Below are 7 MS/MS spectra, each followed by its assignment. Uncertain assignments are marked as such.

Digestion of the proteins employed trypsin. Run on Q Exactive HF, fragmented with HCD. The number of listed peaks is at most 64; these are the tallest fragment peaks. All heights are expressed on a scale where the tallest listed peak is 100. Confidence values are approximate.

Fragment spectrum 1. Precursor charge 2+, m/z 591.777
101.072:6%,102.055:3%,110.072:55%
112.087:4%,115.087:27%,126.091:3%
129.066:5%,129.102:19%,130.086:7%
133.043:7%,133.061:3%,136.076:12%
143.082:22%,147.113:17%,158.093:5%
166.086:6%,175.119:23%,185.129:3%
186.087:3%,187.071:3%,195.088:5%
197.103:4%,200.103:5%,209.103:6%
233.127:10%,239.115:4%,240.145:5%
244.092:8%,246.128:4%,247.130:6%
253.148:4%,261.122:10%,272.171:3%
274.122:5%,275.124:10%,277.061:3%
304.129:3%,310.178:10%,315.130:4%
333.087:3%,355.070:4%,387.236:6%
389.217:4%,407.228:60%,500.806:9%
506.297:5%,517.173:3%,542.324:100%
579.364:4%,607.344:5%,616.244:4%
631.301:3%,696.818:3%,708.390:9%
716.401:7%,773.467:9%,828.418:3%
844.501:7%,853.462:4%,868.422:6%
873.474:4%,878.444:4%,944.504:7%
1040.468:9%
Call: AAGDC(+57.02)TTVPYK - almost certain, 99%
Mods: carbamidomethylation on C5; Elemental formula: C50H79N13O18S; Theoretical neutral mass: 1181.5387 Da; Measured neutral mass: 1181.539 Da; Termini: one end was not made by the enzyme
Matched peaks: 147.113 [y1]; 310.178 [y2]; 407.228 [y3]; 506.297 [y4]; 607.344 [y5]; 708.390 [y6]; 868.422 [y7]; 1040.468 [y9]; 143.082 [b2]; 200.103 [b3]; 315.130 [b4]; 129.102 [y1-18]; 130.086 [y1-17]; 389.217 [y3-18]; 115.087 [a2]; 244.092 [internal AGD]; 333.087 [internal GDC(+57.02)]; 133.043 [imm(C(cam))]; 136.076 [imm(Y)]

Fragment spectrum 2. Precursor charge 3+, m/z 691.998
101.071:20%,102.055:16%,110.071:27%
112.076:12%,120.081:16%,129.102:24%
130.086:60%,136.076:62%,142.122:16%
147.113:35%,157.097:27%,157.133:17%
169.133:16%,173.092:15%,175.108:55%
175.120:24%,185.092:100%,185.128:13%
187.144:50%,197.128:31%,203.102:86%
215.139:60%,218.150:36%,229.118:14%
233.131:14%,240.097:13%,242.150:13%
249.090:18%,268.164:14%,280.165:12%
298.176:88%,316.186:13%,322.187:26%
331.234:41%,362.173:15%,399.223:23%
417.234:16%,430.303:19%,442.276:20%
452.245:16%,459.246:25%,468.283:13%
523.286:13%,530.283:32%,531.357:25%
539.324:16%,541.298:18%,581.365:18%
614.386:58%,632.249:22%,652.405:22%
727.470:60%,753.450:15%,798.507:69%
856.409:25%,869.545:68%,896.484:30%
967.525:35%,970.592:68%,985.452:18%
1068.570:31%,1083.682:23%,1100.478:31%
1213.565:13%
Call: ITM(+15.99)LQQEIDEYYAHFR picked at isotope +1 - almost certain, 98%
Mods: oxidation on M3; Elemental formula: C93H137N23O29S; Theoretical neutral mass: 2071.9673 Da; Measured neutral mass: 2072.972 Da (M+1 peak)
Matched peaks: 175.120 [y1]; 322.187 [y2]; 459.246 [y3]; 530.283 [y4]; 856.409 [y6]; 985.452 [y7]; 1100.478 [y8]; 1213.565 [y9]; 215.139 [b2]; 362.173 [b3]; 197.128 [b2-18]; 298.176 [b3-64]; 187.144 [a2]; 101.071 [imm(Q)]; 102.055 [imm(E)]; 110.071 [imm(H)]; 120.081 [imm(F)]; 136.076 [imm(Y)]

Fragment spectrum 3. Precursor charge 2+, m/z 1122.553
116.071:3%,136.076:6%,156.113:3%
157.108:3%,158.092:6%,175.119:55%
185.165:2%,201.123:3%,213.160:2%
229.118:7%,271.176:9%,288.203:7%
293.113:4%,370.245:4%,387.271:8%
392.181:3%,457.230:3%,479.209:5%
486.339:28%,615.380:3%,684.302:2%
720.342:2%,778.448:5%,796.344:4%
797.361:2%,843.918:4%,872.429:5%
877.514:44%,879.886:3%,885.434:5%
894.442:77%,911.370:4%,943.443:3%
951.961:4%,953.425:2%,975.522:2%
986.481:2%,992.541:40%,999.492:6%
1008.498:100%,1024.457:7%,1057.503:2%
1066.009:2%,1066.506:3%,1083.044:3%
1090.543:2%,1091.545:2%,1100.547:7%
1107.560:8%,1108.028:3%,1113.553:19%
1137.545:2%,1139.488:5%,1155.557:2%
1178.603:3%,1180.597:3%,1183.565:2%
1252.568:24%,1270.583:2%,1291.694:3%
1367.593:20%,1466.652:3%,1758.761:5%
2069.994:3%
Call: unknown
Measured neutral mass: 2243.091 Da

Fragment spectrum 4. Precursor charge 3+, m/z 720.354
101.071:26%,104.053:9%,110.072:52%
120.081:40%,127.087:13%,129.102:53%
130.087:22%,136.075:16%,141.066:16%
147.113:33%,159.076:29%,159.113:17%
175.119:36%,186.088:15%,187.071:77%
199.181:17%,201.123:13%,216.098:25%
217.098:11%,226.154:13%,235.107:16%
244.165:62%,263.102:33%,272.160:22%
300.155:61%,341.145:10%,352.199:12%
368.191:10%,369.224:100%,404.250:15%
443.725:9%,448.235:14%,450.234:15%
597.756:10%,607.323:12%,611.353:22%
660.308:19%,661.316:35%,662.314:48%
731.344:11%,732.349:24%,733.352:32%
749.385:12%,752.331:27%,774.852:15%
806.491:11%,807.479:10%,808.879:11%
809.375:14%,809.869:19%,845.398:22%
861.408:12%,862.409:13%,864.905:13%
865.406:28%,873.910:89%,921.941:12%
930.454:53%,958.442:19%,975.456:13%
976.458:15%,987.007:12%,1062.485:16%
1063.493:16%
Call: GEILGGMAAVEQPEKPAAQPK and a calcium ion in place of two protons (+37.947 Da), position not fixed by the fragments - about even, 40%
Measured neutral mass: 2158.040 Da
Matched peaks: 147.113 [y1]; 244.165 [y2]; 611.353 [y6]; 845.398 [y16(2+)]; 873.910 [y17(2+)]; 930.454 [y18(2+)]; 187.071 [b2]; 300.155 [b3]; 774.852 [b15(2+)]; 958.442 [b19(2+)]; 129.102 [y1-18]; 130.087 [y1-17]; 226.154 [y2-18]; 864.905 [y17-18(2+)]; 921.941 [y18-17(2+)]; 159.076 [a2]; 272.160 [a3]; 368.191 [internal PAAQ]; 101.071 [imm(Q)]; 104.053 [imm(M)]; 865.406 [y17-18(2+) 13C]

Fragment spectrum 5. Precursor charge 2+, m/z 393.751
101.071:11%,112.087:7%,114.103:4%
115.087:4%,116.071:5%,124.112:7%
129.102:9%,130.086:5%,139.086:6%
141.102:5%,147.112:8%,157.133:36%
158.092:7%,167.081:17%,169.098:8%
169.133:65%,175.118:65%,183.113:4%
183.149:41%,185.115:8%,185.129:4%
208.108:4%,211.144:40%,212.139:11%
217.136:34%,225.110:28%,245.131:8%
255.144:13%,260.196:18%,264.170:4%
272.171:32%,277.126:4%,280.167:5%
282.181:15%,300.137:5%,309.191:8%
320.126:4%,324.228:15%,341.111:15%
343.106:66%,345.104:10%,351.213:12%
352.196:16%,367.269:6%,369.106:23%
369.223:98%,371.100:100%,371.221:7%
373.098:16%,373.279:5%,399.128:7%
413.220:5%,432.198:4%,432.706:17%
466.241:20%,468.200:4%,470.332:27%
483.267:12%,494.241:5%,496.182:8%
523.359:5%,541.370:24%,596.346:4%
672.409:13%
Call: LMAPLLK picked at isotope +1 - highly likely, 90%
Mods: none; Elemental formula: C37H68N8O8S; Theoretical neutral mass: 784.4881 Da; Measured neutral mass: 785.487 Da (M+1 peak)
Matched peaks: 147.112 [y1]; 260.196 [y2]; 373.279 [y3]; 470.332 [y4]; 541.370 [y5]; 672.409 [y6]; 245.131 [b2]; 413.220 [b4]; 129.102 [y1-18]; 130.086 [y1-17]; 217.136 [a2]

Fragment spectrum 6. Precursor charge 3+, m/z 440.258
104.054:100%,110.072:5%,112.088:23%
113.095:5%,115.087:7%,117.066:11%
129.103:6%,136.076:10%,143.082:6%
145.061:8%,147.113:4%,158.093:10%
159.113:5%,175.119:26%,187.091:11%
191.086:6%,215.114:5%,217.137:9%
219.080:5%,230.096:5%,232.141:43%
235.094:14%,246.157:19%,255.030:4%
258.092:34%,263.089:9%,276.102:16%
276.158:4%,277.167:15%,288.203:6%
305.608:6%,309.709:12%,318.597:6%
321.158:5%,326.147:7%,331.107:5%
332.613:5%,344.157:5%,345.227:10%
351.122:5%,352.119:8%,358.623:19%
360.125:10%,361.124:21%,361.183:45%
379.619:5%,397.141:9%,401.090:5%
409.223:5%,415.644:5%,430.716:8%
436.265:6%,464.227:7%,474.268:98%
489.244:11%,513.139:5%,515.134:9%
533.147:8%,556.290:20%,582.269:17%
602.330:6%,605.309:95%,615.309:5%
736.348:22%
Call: H(+57.02)LKPIALAGDAR - less likely, 20%; alternatively HLK(+57.02)PIALAGDAR - less likely, 20%
Too few site-determining ions to place the modification firmly.
Measured neutral mass: 1317.752 Da
Matched peaks, assuming the first: 175.119 [y1]; 246.157 [y2]; 361.183 [y3]; 489.244 [y5]; 602.330 [y6]; 436.265 [b3]; 158.093 [y1-17]; 344.157 [y3-17]; 110.072 [imm(H)]; 112.088 [imm(R-17)]

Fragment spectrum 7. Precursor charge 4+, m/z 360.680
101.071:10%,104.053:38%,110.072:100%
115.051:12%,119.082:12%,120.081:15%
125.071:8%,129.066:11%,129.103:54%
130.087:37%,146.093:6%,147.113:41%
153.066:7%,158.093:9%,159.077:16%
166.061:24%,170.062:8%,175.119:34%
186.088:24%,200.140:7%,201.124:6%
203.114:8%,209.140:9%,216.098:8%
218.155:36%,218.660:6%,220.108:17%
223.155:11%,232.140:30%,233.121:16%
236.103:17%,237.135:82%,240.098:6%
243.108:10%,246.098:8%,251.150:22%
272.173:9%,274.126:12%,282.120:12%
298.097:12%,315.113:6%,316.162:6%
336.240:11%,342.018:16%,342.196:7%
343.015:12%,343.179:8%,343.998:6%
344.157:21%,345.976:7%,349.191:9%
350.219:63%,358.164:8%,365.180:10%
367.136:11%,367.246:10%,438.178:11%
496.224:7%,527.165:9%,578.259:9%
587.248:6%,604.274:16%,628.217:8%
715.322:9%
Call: VHLITC(+57.02)HNDMAK picked at isotope +1 - almost certain, 99%
Mods: carbamidomethylation on C6; Elemental formula: C60H99N19O18S2; Theoretical neutral mass: 1437.6857 Da; Measured neutral mass: 1438.691 Da (M+1 peak)
Matched peaks: 147.113 [y1]; 349.191 [y3]; 578.259 [y5]; 715.322 [y6]; 358.164 [y6(2+)]; 438.178 [y7(2+)]; 237.135 [b2]; 350.219 [b3]; 129.103 [y1-18]; 130.087 [y1-17]; 200.140 [y2-18]; 201.124 [y2-17]; 209.140 [a2]; 367.136 [internal HND]; 527.165 [internal C(+57.02)HND]; 104.053 [imm(M)]; 110.072 [imm(H)]